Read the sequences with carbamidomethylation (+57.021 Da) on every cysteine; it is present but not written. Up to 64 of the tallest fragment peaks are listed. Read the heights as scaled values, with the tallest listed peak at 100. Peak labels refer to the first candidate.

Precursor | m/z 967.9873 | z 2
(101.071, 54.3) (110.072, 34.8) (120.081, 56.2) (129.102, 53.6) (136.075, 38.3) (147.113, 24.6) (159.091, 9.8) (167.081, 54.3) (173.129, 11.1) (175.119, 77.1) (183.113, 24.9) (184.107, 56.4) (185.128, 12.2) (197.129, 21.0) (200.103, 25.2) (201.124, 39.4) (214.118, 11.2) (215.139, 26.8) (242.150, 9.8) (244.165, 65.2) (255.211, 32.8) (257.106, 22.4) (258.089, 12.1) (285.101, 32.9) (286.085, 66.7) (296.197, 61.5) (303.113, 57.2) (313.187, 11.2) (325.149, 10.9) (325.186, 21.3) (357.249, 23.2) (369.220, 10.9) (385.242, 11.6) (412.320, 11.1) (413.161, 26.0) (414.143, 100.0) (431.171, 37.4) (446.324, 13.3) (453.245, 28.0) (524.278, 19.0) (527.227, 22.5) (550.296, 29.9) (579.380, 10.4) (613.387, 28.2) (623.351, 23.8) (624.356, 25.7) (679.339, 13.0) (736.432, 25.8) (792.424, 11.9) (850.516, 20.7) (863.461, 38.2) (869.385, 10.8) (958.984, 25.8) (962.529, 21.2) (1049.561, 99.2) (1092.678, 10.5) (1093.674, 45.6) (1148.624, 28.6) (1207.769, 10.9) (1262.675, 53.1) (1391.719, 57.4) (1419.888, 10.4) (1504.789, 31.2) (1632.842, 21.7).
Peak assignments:
m/z 175.119: y1 +R
m/z 550.296: y4 +FLD
m/z 679.339: y5 +E
m/z 792.424: y6 +L
m/z 863.461: y7 +A
m/z 962.529: y8 +V
m/z 1049.561: y9 +S
m/z 1148.624: y10 +V
m/z 1262.675: y11 +N
m/z 1391.719: y12 +E
m/z 1504.789: y13 +L
m/z 1632.842: y14 +Q
m/z 303.113: b2 +[Carbamyl]-QM
m/z 431.171: b3 +Q
m/z 285.101: b2-H2O
m/z 286.085: b2-NH3
m/z 413.161: b3-H2O
m/z 414.143: b3-NH3
m/z 527.227: b4-NH3
m/z 869.385: b7-NH3
m/z 958.984: p-H2O++
m/z 185.128: AL internal
m/z 214.118: NV internal
m/z 242.150: QL internal
m/z 101.071: imm. Q
m/z 120.081: imm. F
Putative peptide: [Carbamyl]-QMQLENVSVALEFLDR (very high, 99%)
Modifications: carbamylation on the N-terminus
Calculated mass: 1933.9568 Da
Mass error: +1.7 ppm
Share of listed intensity explained: 50%
Observed mass: 1933.960 Da

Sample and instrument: Organism(s): Homo sapiens. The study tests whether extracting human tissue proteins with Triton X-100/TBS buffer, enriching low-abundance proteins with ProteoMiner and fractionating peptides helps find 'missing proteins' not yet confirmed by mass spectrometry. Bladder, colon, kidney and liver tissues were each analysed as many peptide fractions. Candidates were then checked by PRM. Sample conditions: material: colon tissue; method: LC-MS/MS, Q Exactive HF. The digest was prepared with trypsin. Precursor fragmentation: HCD.